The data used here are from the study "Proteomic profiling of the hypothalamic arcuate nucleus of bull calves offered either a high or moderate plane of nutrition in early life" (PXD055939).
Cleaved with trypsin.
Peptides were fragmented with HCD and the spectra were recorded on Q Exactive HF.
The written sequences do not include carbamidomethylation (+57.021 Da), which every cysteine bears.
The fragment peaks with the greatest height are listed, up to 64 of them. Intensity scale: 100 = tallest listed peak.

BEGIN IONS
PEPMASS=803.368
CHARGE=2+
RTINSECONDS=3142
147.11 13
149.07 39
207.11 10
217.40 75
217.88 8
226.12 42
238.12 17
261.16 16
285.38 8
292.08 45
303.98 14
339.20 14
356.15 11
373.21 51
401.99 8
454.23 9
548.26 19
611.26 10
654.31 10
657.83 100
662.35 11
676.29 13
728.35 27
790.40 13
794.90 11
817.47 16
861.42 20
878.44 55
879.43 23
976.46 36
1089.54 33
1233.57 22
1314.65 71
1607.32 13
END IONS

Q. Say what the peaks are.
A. {"147.11": "y1", "226.12": "int. PQ", "261.16": "y2", "292.08": "b2", "339.20": "int. PQI", "548.26": "y5", "654.31": "int. PQIDAE", "657.83": "y12++", "790.40": "y7", "861.42": "y8", "976.46": "y9", "1089.54": "y10", "1314.65": "y12"}

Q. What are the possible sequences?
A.
* MCPQIDAEIATDNK | 99%